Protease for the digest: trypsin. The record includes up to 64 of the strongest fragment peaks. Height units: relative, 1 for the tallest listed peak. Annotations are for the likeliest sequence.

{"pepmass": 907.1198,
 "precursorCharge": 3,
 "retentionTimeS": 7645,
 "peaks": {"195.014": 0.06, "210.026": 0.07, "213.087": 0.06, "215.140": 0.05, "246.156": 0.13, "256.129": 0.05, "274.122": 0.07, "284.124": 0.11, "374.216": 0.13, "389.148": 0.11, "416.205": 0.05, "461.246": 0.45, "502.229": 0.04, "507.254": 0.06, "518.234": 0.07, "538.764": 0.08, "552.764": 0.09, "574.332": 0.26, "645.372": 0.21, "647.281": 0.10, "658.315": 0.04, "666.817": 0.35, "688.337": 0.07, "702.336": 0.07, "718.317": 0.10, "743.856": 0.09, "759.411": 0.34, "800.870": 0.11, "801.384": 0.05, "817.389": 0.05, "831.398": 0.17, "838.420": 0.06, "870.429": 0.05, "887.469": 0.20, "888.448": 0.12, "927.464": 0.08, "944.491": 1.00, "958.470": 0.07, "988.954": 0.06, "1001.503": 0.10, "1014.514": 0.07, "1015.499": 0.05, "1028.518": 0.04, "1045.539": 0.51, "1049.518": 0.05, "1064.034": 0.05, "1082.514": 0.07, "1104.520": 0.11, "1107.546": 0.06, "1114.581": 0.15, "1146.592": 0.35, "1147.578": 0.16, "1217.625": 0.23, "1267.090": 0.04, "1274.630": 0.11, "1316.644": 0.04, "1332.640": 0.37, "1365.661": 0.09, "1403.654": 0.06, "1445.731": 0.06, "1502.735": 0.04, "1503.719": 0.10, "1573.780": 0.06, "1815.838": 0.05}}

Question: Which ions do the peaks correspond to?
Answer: 213.087 is int. PD, 246.156 is y2+, 274.122 is int. LC[Carbamidomethyl], 284.124 is int. PDA, 374.216 is y3+, 389.148 is int. C[Carbamidomethyl]LD, 461.246 is y4+, 518.234 is int. PDAPH, 574.332 is y5+, 645.372 is y6+, 647.281 is int. PDAPHE, 658.315 is y13-NH3++, 666.817 is y13++, 688.337 is b7+, 759.411 is y7+, 817.389 is b8+, 870.429 is y8-NH3+, 887.469 is y8+, 888.448 is b17++, 927.464 is y9-NH3+, 944.491 is y9+, 1001.503 is b10+, 1028.518 is y10-NH3+, 1045.539 is y10+, 1114.581 is b11+, 1146.592 is y11+, 1217.625 is y12+, 1274.630 is b12+, 1332.640 is y13+, 1445.731 is y14+, 1502.735 is b14+, 1573.780 is b15+

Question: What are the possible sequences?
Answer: AVPDAPHEALLC[Carbamidomethyl]LDATTGQNALSQAR (confident)